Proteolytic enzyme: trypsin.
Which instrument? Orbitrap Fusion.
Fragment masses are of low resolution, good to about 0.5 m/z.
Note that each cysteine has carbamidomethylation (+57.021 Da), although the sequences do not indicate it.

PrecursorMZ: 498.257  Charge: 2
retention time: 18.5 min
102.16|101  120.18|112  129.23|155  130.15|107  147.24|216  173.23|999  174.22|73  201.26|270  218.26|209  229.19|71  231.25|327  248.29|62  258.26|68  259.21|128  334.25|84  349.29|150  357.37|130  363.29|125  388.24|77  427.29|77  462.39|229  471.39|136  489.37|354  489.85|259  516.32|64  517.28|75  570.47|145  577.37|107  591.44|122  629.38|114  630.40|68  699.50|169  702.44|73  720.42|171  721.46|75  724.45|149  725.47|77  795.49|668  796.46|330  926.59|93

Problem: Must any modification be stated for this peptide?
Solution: No.

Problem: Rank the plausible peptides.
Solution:
1. SIAFDVSEK - 99%

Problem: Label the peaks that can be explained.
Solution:
* 120.18 = F immonium
* 129.23 = y1-H2O
* 147.24 = y1
* 173.23 = a2
* 201.26 = b2
* 258.26 = y2-H2O
* 259.21 = y2-NH3
* 363.29 = y3
* 462.39 = y4
* 489.37 = precursor-H2O^2+
* 516.32 = b5-H2O
* 517.28 = b5-NH3
* 577.37 = y5
* 702.44 = b7-H2O
* 720.42 = b7
* 721.46 = b7 isotope
* 724.45 = y6
* 725.47 = y6 isotope
* 795.49 = y7
* 796.46 = y7 isotope

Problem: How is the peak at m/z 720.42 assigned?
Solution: m/z 720.42 is assigned as b7, that is, the first 7 residues (SIAFDVS), charge 1+.